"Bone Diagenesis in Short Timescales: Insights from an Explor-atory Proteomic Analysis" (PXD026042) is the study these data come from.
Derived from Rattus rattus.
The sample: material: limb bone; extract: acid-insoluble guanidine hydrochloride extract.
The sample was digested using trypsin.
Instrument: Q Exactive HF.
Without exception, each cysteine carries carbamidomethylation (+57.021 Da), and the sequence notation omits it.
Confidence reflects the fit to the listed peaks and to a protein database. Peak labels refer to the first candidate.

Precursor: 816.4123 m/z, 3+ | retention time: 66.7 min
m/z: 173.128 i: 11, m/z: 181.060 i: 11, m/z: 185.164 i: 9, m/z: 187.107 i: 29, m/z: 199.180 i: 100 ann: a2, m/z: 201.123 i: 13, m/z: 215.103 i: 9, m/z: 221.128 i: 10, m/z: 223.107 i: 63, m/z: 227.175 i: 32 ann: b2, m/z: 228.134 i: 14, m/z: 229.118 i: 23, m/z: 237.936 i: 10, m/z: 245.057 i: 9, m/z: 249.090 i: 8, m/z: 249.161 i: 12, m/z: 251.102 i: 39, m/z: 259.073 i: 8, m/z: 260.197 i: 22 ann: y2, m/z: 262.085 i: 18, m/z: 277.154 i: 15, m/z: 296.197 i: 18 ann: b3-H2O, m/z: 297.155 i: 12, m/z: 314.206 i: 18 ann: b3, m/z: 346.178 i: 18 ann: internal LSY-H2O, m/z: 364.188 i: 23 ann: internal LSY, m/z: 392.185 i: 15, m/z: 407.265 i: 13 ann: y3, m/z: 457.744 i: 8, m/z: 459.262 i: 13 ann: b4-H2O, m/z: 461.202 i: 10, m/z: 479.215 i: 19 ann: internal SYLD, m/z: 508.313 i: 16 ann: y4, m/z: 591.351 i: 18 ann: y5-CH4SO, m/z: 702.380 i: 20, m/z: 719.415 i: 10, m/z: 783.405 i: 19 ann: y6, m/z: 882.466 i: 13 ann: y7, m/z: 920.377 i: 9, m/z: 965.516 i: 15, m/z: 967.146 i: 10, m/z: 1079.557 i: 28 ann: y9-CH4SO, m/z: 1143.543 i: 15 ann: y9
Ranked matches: {"LLSYLDVEGNSINM(+15.99)VQM(+15.99)TFLK": 0.90}
Elemental formula: C108H175N25O35S2
Error: +1.1 ppm
Intensity explained: 48%
Cleavages seen: 8 of 20
Order not shown by the fragments: Y4-I12, N13-M14, Q16-M17, L20-K21